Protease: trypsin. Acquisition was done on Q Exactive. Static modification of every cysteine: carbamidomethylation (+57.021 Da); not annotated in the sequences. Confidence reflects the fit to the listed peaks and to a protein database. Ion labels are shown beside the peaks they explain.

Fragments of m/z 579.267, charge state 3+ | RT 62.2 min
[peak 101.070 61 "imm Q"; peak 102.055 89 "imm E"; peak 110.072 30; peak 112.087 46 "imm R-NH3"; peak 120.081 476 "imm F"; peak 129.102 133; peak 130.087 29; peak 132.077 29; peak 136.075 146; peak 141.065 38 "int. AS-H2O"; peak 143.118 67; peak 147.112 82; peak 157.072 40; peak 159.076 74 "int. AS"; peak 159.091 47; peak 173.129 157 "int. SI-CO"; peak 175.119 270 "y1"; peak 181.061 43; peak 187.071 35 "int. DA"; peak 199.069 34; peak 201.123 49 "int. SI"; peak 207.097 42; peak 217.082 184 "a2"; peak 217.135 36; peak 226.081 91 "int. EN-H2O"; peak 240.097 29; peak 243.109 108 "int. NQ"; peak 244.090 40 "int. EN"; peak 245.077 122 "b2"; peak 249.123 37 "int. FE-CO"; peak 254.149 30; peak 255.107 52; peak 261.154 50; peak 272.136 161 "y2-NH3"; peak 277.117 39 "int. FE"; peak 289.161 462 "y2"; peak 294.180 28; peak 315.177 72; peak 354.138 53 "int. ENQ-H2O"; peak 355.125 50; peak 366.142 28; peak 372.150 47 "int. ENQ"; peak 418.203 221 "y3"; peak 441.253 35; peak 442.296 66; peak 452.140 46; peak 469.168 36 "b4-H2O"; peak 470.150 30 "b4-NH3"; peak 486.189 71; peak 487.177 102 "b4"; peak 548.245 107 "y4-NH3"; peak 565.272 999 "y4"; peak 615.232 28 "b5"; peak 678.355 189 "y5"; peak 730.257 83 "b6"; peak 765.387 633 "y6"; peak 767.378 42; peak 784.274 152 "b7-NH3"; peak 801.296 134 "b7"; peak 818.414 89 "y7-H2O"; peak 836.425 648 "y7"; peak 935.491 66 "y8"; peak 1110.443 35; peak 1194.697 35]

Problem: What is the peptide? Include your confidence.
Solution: DENQQDAVASIFENR (confidence 0.99)

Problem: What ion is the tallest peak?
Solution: At m/z 565.272: y4, corresponding to the last 4 residues (FENR), charge 1+.

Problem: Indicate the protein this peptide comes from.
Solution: ABC3 transporter permease protein domain-containing protein (HMPREF9195_02081, A0AA87NNP9, Treponema medium), residues 231 to 245.

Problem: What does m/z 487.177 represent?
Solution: At m/z 487.177: b4, corresponding to the first 4 residues (DENQ), charge 1+.

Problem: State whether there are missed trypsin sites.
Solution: None.